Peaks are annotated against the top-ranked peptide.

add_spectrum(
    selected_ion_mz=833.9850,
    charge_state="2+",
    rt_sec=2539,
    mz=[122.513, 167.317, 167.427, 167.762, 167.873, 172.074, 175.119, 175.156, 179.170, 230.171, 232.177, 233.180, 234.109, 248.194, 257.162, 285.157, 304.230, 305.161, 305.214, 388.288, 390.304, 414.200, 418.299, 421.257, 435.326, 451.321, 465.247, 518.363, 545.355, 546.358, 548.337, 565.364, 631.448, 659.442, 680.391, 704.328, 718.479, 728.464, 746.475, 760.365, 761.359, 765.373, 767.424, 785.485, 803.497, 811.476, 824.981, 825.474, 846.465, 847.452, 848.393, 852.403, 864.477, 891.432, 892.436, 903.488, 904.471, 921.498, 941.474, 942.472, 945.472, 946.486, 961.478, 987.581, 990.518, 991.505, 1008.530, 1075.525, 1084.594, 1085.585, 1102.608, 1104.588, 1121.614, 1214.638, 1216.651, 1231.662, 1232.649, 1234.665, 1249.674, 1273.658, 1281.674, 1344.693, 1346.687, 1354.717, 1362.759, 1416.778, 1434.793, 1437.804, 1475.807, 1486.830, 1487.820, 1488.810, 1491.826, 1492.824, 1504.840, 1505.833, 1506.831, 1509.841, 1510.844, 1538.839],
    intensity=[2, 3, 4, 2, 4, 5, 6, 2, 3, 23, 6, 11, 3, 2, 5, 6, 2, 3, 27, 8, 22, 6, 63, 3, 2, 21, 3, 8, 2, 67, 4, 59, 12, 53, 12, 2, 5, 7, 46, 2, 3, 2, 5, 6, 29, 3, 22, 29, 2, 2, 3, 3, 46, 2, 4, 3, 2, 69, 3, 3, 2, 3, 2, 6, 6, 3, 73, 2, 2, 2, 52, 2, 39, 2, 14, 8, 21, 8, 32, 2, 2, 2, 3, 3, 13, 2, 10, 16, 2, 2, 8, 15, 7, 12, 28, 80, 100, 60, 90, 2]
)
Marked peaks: 1008.530 -> y7, 921.498 -> y6, 546.358 -> b2, 418.299 -> b1, 565.364 -> y2, 659.442 -> b3, 1102.608 -> b8, 746.475 -> b4, 864.477 -> y5, 1121.614 -> y8, 1249.674 -> y9, 803.497 -> b5, 825.474 -> precursor-NH3 2+, 305.214 -> tag ion, 390.304 -> a1, 824.981 -> precursor-H2O 2+, 451.321 -> y1, 1232.649 -> y9-NH3, 1216.651 -> b9, 680.391 -> y3, 631.448 -> a3, 1231.662 -> y9-H2O, 518.363 -> a2, 728.464 -> b4-H2O, 987.581 -> b7, 785.485 -> b5-H2O, 990.518 -> y7-H2O, 718.479 -> a4, 767.424 -> y4, 548.337 -> y2-NH3, 903.488 -> y6-H2O, 991.505 -> y7-NH3, 904.471 -> y6-NH3, 1085.585 -> b8-NH3, 847.452 -> y5-NH3, 846.465 -> y5-H2O, 1084.594 -> b8-H2O, 1104.588 -> y8-NH3
Peptide call: (+304.21)-LQLSGPSDNK(+304.21) (secure, 99%)
Modified residues: a TMTpro tag on the N-terminus and a TMTpro tag on K10; Chemical formula: C60[13C]14H125N15[15N]4O23; Theoretical neutral mass: 1665.9547 Da; Error: +0.5 ppm; Explained intensity: 59%; Bonds covered: 9 of 9; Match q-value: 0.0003; Neutral mass: 1665.955 Da; Stretches of unproven order: none

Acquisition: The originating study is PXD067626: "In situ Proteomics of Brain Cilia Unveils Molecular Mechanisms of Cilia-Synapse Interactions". This sample is of Mus musculus origin. Experimental condition: extract: streptavidin-enriched biotinylated proteins; fraction: fraction 7. Enzymatic digestion was performed using trypsin. Ion dissociation was performed by HCD.